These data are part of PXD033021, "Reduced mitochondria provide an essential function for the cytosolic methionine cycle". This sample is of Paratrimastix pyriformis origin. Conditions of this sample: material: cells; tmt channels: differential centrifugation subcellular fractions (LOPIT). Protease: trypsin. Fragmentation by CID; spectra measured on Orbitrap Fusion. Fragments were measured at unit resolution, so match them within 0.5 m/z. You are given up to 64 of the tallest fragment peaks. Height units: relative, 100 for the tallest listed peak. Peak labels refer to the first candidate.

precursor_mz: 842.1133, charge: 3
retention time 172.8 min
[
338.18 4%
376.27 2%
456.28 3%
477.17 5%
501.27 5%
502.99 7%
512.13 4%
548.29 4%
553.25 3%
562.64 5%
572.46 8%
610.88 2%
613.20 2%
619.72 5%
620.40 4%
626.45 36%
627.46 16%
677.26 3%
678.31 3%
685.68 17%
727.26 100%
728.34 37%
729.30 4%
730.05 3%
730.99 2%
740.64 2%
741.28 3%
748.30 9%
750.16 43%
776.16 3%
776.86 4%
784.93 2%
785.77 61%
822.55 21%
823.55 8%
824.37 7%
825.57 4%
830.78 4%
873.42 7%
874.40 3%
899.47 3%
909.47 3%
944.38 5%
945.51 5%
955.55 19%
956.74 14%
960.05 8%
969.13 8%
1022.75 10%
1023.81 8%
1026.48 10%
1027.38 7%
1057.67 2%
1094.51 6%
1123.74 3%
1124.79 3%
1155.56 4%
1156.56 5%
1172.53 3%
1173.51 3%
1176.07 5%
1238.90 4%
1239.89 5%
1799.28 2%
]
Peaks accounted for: 338.18 is y(2) +YR, 501.27 is y(3) +Y, 727.26 is y(5) +PE, 955.55 is y(7) +ID, 1026.48 is y(8) +A, 1155.56 is y(9) +E, 456.28 is b(2) +(+229.16)-LL, 626.45 is b(4) +GL, 822.55 is b(6) +PV, 909.47 is b(7) +S, 1022.75 is b(8) +L, 1123.74 is b(9) +T, 1238.90 is b(10) +D, 685.68 is b(11)++ +M, 750.16 is b(12)++ +E, 785.77 is b(13)++ +A, 899.47 is b(15)++ +ID, 613.20 is y(4)-NH3, 610.88 is b(10)-H2O++, 627.46 is b(4) M+1, 728.34 is y(5) M+1, 823.55 is b(6) M+1, 956.74 is y(7) M+1, 1023.81 is b(8) M+1, 1027.38 is y(8) M+1
Peptide matches:
1. (+229.16)-LLGLPVSLTDMEAIDPEYYR (very high)
PTMs: a TMT 6/10/11-plex tag on the N-terminus; Monoisotopic mass: 2523.3134 Da; Error: +1.9 ppm; Backbone bonds with an ion: 13 of 19; Protein's organism: Paratrimastix pyriformis; Order not shown by the fragments: L1-L2, G3-L4, P5-V6, I14-D15, P16-E17, Y19-R20